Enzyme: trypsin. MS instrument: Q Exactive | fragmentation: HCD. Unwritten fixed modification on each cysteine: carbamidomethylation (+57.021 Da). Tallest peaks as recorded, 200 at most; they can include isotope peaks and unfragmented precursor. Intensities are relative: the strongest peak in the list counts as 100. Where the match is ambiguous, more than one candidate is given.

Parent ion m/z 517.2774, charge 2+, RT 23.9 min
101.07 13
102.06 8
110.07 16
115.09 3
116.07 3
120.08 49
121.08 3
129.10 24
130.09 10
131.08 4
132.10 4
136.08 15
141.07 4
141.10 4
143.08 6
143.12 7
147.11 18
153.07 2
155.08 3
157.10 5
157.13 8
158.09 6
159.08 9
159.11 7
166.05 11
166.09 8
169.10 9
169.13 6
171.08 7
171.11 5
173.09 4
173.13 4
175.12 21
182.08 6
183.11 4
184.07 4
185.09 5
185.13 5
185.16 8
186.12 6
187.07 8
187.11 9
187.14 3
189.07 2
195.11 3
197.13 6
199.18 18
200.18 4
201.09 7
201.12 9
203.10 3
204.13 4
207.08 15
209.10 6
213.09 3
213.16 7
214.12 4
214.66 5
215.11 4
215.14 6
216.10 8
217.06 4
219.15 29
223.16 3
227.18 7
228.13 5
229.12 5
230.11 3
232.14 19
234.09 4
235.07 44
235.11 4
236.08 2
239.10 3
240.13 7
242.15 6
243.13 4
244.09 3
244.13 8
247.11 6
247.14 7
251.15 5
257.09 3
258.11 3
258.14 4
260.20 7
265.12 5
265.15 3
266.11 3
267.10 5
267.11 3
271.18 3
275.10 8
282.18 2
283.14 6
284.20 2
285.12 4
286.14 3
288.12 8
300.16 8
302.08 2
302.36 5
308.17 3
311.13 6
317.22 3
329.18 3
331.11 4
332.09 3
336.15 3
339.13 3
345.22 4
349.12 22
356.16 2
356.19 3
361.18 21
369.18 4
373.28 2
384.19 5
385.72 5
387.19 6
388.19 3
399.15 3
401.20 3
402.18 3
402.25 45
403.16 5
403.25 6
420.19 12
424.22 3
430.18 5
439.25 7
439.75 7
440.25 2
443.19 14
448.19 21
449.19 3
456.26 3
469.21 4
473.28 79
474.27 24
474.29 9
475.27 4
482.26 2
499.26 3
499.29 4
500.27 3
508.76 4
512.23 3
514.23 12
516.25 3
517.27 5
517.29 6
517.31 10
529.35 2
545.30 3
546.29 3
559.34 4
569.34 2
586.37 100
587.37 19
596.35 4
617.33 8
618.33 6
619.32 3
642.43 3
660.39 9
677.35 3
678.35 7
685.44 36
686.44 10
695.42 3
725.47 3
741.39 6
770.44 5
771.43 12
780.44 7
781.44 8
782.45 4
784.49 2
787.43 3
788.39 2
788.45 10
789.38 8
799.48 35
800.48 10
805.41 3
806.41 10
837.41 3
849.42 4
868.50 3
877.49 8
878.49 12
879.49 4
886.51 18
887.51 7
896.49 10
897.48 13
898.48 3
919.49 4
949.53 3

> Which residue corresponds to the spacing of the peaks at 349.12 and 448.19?
Between the peaks lies a gap of 99.07, matching valine (V), for which the residue mass is 99.07.

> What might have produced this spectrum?
1. M(+15.99)SNVLAGIGR | 0.99

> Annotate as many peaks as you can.
158.09 [y1-NH3], 171.08 [b2-CH4SO], 175.12 [y1], 207.08 [a2], 215.11 [y2-NH3], 217.06 [b2-H2O], 228.13 [int. GIG], 232.14 [y2], 235.07 [b2], 236.08 [b2 iso1], 242.15 [int. LAG], 284.20 [int. VLA], 285.12 [b3-CH4SO], 331.11 [b3-H2O], 332.09 [b3-NH3], 345.22 [y3], 349.12 [b3], 384.19 [b4-CH4SO], 402.25 [y4], 403.25 [y4 iso1], 420.19 [a4], 430.18 [b4-H2O], 448.19 [b4], 449.19 [b4 iso1], 456.26 [y5-NH3], 473.28 [y5], 474.29 [y5 iso1], 508.76 [precursor-NH3++], 569.34 [y6-NH3], 586.37 [y6], 587.37 [y6 iso1], 685.44 [y7], 686.44 [y7 iso1], 799.48 [y8], 800.48 [y8 iso1], 868.50 [y9-H2O], 886.51 [y9], 887.51 [y9 iso1]
Likely co-fragmented peptide: VSAEVLAPPAISHQK (3+), giving 147.11 [y1], 187.11 [b2], 258.14 [b3], 387.19 [b4], 499.26 [y4], 780.44 [y7], 877.49 [y8]